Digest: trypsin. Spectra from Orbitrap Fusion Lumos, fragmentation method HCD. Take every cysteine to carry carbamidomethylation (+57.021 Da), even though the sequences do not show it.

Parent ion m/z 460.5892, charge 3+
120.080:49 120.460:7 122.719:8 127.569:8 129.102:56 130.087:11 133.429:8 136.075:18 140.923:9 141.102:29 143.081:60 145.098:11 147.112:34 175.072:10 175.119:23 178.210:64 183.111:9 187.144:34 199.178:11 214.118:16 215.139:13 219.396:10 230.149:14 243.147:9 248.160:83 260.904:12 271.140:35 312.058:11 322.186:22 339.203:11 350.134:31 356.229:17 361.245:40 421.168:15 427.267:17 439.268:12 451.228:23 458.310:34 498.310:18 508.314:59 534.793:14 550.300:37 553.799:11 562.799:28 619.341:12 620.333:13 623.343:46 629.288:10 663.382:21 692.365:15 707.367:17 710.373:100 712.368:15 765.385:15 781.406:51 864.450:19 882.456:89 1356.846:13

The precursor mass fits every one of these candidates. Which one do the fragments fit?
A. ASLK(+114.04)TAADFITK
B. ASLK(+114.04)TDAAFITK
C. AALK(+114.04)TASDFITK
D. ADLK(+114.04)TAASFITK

Option C, AALK(+114.04)TASDFITK. Totals of matched b and y ions: 5 for A, 4 for B, 12 for C and 4 for D.

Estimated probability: 99%
Assigned peaks: y6 = 710.373, y8 = 882.456, y2 = 248.160, b2 = 143.081, y4 = 508.314, y1-H2O = 129.102, y7 = 781.406, imm(F) = 120.080, y5 = 623.343, y3 = 361.245, internal IT-CO = 187.144, y1 = 147.112, internal SDF = 350.134, y9++ = 562.799, y8-H2O = 864.450, b4 = 498.310, internal ALK(+114.04) = 427.267, internal LK(+114.04) = 356.229, y6-H2O = 692.365, y2-H2O = 230.149, internal IT = 215.139, y10++ = 619.341, y9-H2O++ = 553.799, y1-NH3 = 130.087